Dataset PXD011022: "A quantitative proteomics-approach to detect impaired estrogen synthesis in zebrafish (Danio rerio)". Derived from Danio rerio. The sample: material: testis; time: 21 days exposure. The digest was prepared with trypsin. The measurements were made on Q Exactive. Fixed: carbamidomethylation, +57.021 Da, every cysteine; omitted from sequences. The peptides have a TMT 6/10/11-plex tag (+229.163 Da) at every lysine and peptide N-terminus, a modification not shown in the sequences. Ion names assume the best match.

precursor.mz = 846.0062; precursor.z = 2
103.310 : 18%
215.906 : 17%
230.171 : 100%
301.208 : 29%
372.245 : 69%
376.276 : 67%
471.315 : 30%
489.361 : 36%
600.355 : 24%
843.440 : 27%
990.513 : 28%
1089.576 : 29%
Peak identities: y1 = 376.276 | y2 = 489.361 | b1 = 301.208 | b2 = 372.245 | b3 = 471.315 | b4 = 600.355 | b6 = 843.440 | b7 = 990.513 | b8 = 1089.576 | tag ion = 230.171
Suggested sequence: AAVENEFVLLK (99%)
Mods: only the fixed ones
Chemical formula: C73[13C]8H133N15[15N]2O21
Theoretical neutral mass: 1690.0071 Da
Backbone bonds with an ion: 9 of 10
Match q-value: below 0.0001
Neutral mass: 1689.998 Da
Residues whose order the peaks leave open: N5-E6